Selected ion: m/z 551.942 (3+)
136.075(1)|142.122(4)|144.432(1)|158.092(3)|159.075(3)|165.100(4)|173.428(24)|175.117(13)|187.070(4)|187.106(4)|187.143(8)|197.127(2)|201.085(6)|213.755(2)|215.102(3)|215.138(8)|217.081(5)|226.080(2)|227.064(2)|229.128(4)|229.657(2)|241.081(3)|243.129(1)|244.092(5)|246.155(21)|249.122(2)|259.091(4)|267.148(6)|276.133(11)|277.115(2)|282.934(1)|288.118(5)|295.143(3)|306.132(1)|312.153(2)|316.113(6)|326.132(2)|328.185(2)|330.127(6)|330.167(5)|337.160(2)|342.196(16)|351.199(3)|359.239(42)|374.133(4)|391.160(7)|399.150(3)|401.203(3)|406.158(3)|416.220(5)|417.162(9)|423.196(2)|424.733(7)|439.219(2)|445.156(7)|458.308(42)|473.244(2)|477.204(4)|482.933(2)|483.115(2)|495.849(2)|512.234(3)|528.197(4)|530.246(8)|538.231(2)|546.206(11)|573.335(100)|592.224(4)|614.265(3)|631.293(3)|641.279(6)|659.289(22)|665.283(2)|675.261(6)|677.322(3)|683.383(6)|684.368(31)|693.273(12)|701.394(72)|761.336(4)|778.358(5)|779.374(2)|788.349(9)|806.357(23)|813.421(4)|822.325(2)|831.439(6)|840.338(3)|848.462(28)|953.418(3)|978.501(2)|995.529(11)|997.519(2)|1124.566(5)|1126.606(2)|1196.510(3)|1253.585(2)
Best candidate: ITDAEEFFQDVLAR
Probability: 0.99
Mods: none; Matched intensity: 83%; Bond coverage: 12 of 13; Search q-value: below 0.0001; Protein match: Fructose PTS transporter subunit IIA (WMQ36_17030, A0ABV1DA88); Measured neutral mass: 1652.804 Da
Peak labels: 158.09 [y1-NH3+] | 159.08 [internal DA-CO] | 175.12 [y1+] | 187.07 [internal DA] | 187.11 [internal DV-CO] | 187.14 [a2+] | 197.13 [b2-H2O+] | 201.09 [internal AE] | 215.10 [internal DV] | 215.14 [b2+] | 217.08 [internal TD] | 229.13 [y2-NH3+] | 229.66 [y4++] | 241.08 [internal EE-H2O] | 244.09 [internal QD] | 246.16 [y2+] | 249.12 [internal EF-CO] | 259.09 [internal EE] | 267.15 [internal FF-CO] | 276.13 [internal FQ] | 277.12 [internal EF] | 288.12 [internal TDA] | 295.14 [internal FF] | 312.15 [b3-H2O+] | 316.11 [internal DAE] | 328.19 [internal DVL] | 330.13 [internal AEE] | 330.17 [b3+] | 342.20 [y6-H2O++] | 351.20 [y6++] | 359.24 [y3+] | 391.16 [internal FQD] | 401.20 [b4+] | 406.16 [internal EEF] | 416.22 [y7-NH3++] | 417.16 [internal TDAE] | 424.73 [y7++] | 445.16 [internal DAEE] | 458.31 [y4+] | 512.23 [b5-H2O+] | 530.25 [b5+] | 538.23 [internal FFQD] | 573.34 [y5+] | 631.29 [a6+] | 641.28 [b6-H2O+] | 659.29 [b6+] | 683.38 [y6-H2O+] | 684.37 [y6-NH3+] | 701.39 [y6+] | 778.36 [a7+] | 788.35 [b7-H2O+] | 806.36 [b7+] | 831.44 [y7-NH3+] | 848.46 [y7+] | 953.42 [b8+] | 978.50 [y8-NH3+] | 995.53 [y8+] | 1124.57 [y9+] | 1196.51 [b10+]

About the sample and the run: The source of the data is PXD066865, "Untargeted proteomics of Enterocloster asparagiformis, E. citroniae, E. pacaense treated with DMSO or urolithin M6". Sample details: material: cell lysate; treatment: vehicle (DMSO); time: 4 h. Proteins were digested with trypsin. Which instrument? Orbitrap Fusion.